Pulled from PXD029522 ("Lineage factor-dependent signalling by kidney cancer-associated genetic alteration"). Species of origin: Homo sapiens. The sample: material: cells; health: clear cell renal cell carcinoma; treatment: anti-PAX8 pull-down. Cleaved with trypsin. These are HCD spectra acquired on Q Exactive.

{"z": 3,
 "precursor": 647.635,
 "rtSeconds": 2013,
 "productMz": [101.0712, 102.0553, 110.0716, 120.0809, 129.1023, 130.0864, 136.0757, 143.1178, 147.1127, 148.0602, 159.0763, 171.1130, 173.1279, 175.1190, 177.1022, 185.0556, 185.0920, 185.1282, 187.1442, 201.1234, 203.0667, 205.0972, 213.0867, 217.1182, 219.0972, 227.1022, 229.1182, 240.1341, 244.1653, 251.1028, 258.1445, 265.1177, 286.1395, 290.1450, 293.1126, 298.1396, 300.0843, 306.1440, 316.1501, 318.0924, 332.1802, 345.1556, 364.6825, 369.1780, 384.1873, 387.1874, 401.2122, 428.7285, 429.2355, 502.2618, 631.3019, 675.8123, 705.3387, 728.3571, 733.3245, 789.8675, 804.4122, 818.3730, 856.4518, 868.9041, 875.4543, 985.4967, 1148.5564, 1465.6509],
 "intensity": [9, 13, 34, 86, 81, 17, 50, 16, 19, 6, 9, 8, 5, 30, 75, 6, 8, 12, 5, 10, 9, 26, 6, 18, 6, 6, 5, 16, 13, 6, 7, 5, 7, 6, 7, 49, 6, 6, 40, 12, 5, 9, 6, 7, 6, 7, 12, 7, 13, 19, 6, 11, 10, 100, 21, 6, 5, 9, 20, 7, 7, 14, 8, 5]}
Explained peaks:
Imm-E 102.0553
Imm-F 120.0809
Imm-Y 136.0757
int(GI-CO) 143.1178
int(TG) 159.0763
int(GI) 171.1130
y1 175.1190
a2 177.1022
int(DS-H2O) 185.0556
int(ID-CO) 201.1234
int(DS) 203.0667
b2 205.0972
int(PE) 227.1022
int(ID) 229.1182
int(EK-H2O) 240.1341
int(EK) 258.1445
int(YE-CO) 265.1177
int(GID) 286.1395
int(YE) 293.1126
int(IDS-H2O) 298.1396
int(DSD-H2O) 300.0843
b3 306.1440
int(IDS) 316.1501
int(DSD) 318.0924
b4-H2O 345.1556
y6++ 364.6825
y3-NH3 384.1873
int(TGID) 387.1874
y3 401.2122
y7++ 428.7285
y4 502.2618
y5 631.3019
y11++ 675.8123
y6 728.3571
y12++ 733.3245
y13++ 789.8675
y14++ 818.3730
y7 856.4518
y15++ 868.9041
y8 985.4967
y9 1148.5564
y12 1465.6509
Proposed sequence: GFTGIDSDYEKPETPER
Match confidence: almost certain
Lower-ranked matches: -
Modifications: none
Chemical formula: C84H125N21O32
Monoisotopic mass: 1939.8800 Da
Intensity explained: 72%
Cleavages seen: 13 of 16
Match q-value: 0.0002
Species: Homo sapiens
Order taken from the database: G1-F2, S7-D8, P15-E16